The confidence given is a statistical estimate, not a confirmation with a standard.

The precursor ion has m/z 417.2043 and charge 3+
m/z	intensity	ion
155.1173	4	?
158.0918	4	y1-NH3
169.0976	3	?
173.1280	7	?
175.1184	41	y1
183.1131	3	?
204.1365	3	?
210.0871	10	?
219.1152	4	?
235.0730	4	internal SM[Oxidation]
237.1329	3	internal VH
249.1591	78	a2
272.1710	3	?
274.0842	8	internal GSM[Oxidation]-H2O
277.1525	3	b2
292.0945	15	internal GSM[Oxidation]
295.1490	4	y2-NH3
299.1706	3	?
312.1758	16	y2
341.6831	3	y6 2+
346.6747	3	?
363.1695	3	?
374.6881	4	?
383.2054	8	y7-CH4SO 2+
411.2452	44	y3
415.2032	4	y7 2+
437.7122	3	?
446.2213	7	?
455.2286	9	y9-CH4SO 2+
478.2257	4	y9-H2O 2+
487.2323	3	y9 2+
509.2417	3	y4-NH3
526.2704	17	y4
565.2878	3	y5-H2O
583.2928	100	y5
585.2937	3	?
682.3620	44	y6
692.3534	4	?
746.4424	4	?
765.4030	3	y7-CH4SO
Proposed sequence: YIGSM[Oxidation]VGDVHR
Conf.: 99%
Mods: oxidation on M5
Formula: C53H84N16O17S
Error: -0.8 ppm
Explained intensity: 86%
Observed mass: 1248.591 Da
Order taken from the database: Y1-I2, G3-S4

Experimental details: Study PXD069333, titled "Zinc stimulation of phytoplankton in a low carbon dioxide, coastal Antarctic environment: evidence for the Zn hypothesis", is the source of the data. The sample was digested using trypsin. The mass spectrometer used for acquisition was Orbitrap Fusion.